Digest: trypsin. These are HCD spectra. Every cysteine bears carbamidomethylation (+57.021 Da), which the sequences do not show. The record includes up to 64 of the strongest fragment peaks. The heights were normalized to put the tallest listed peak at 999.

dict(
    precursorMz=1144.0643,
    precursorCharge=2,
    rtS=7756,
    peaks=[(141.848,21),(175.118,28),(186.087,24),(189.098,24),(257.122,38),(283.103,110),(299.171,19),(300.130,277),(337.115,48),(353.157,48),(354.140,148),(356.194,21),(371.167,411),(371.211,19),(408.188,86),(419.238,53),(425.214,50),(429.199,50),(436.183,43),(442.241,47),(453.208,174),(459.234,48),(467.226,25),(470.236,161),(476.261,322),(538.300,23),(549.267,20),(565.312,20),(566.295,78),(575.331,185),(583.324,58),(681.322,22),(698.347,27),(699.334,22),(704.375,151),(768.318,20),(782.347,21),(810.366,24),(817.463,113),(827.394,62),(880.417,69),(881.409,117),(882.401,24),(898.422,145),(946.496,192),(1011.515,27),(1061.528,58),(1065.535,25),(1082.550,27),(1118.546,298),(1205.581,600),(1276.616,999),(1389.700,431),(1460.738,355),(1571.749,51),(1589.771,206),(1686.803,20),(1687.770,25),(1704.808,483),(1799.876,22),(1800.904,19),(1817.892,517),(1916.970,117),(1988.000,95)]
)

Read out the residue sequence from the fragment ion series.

Converting the precursor at m/z 1144.0643 (2+) to neutral mass gives 2286.114 Da.

Series: y; read from: C-terminus; start: water plus a proton (19.018):
y1 175.118: +156.100 = R
y3 419.238: +244.120 = perhaps F + P, or L/I + M (order unknown)
y4 476.261: +57.023 = G
y5 575.331: +99.070 = V
y6 704.375: +129.044 = E
y7 817.463: +113.088 = L/I
y8 946.496: +129.033 = E
y9 1061.528: +115.032 = D
y10 1118.546: +57.018 = G
y11 1205.581: +87.035 = S
y12 1276.616: +71.035 = A
y13 1389.700: +113.084 = L/I
y14 1460.738: +71.038 = A
y15 1589.771: +129.033 = E
y16 1704.808: +115.037 = D
y17 1817.892: +113.084 = L/I
y18 1916.970: +99.078 = V
y19 1988.000: +71.030 = A
Beyond the last y ion, up to the whole peptide (MH+): 299.12 = a stretch of undetermined residues

Start at 1.007 (a proton) and follow the b series from the N-terminus:
b? 300.130: +299.123 = a stretch of undetermined residues
b? 371.167: +71.037 = A
b? 470.236: +99.069 = V
b? 583.324: +113.088 = L/I
b? 698.347: +115.023 = D
b? 827.394: +129.047 = E
b? 898.422: +71.028 = A
b? 1011.515: +113.093 = L/I
b? 1082.550: +71.035 = A

Partial sequence: <gap 299.123>AVLDEALASGDELEVG<gap 244.120>R. L = Leu or Ile.

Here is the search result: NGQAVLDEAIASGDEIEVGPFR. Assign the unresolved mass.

Gap 299.123 -> NGQ (299.123)
Gap 244.120 -> PF (244.121)
Its calculated mass is 2286.113 Da, and the precursor gives 2286.114.

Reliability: 99%
Explained peaks: y1 175.118, int GQ 186.087, int GQA 257.122, b3-NH3 283.103, int QAV 299.171, b3 300.130, b4-H2O 353.157, b4-NH3 354.140, int GQAV 356.194, b4 371.167, y3 419.238, int LDEA 429.199, a5 442.241, b5-NH3 453.208, y4-NH3 459.234, b5 470.236, y4 476.261, b6-H2O 565.312, b6-NH3 566.295, y5 575.331, b6 583.324, b7-NH3 681.322, b7 698.347, y6 704.375, b8-NH3 810.366, y7 817.463, b8 827.394, b9-H2O 880.417, b9-NH3 881.409, b9 898.422, y8 946.496, b10 1011.515, y9 1061.528, b11 1082.550, y10 1118.546, y11 1205.581, y12 1276.616, y13 1389.700, y14 1460.738, y15 1589.771, y16-H2O 1686.803, y16-NH3 1687.770, y16 1704.808, y17-H2O 1799.876, y17 1817.892, y18 1916.970, y19 1988.000